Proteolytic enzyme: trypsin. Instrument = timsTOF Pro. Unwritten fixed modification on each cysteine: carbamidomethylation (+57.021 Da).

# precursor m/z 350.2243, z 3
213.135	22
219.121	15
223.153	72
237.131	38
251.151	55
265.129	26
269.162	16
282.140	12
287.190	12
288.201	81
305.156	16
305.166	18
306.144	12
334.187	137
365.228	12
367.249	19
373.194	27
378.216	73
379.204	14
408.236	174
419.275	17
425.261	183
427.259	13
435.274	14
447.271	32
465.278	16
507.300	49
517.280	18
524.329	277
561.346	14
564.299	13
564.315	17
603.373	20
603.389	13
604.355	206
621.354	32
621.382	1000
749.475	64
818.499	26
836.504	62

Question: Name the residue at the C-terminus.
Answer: Arginine (R)

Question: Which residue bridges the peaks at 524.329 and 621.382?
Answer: For a gap of 97.053, the match is proline (P), with residue mass 97.053.

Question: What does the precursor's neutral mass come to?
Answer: Take the m/z, subtract 1.00728, multiply what remains by 3, and you get 1047.651 Da.

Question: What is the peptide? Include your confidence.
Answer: VLSKPVHLR (99%)

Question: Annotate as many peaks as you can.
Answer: 213.14 y3²⁺ | 223.15 int. HL-CO | 237.13 int. VH | 251.15 int. HL | 288.20 y2 | 334.19 int. PVH | 408.24 y3-NH3 | 425.26 y3 | 447.27 int. PVHL | 507.30 y4-NH3 | 524.33 y4 | 604.36 y5-NH3 | 621.38 y5 | 749.48 y6 | 818.50 y7-H2O | 836.50 y7

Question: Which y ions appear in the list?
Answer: y2, y3, y4, y5, y6 and y7.

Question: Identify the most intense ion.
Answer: What appears at m/z 621.382 is y5, namely the last 5 residues (PVHLR), charge 1+.

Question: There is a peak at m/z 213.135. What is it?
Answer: The ion y3²⁺ gives the peak at m/z 213.135; it corresponds to the last 3 residues (HLR), charge 2+.

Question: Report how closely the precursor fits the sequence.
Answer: Theoretical m/z 350.2257; mass error -4.0 ppm.